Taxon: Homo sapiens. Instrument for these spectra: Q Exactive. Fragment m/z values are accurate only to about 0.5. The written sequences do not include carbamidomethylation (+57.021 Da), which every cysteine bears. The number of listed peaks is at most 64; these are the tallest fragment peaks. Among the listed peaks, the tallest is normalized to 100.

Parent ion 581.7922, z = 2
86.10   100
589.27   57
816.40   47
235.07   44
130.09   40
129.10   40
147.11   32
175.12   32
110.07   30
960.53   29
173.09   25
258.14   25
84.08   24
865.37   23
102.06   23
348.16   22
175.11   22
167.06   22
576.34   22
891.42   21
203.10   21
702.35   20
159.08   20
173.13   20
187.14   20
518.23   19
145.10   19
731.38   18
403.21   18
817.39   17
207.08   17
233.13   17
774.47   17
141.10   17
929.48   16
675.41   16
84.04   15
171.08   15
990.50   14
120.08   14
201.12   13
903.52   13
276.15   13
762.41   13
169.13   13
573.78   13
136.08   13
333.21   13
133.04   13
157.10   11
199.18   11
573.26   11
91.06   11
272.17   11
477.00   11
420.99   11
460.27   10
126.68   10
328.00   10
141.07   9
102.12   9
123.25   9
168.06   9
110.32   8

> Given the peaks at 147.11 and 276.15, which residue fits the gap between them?
Gap: 129.04 | Match: glutamate (E) | Residue mass: 129.04

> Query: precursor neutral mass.
Mass (neutral) 1161.570 Da, computed as (m/z − 1.00728) × 2.

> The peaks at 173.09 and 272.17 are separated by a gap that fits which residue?
The interval measures 99.08 and matches valine (V), residue mass 99.07.

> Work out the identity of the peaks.
y1 147.11, y2 276.15, y4 460.27, y7 731.38, y8 891.42, y9 990.50, b2 173.09, b3 272.17, b8 774.47, y1-H2O 129.10, y1-NH3 130.09, y2-H2O 258.14, a2 145.10, imm L/I 86.10

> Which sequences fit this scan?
{"ATVCEAAALEK": "90%", "(ac)-SLCGEIGGLSK": "5%"}

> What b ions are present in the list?
b2, b3 and b8.

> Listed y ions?
y1, y2, y4, y7, y8 and y9.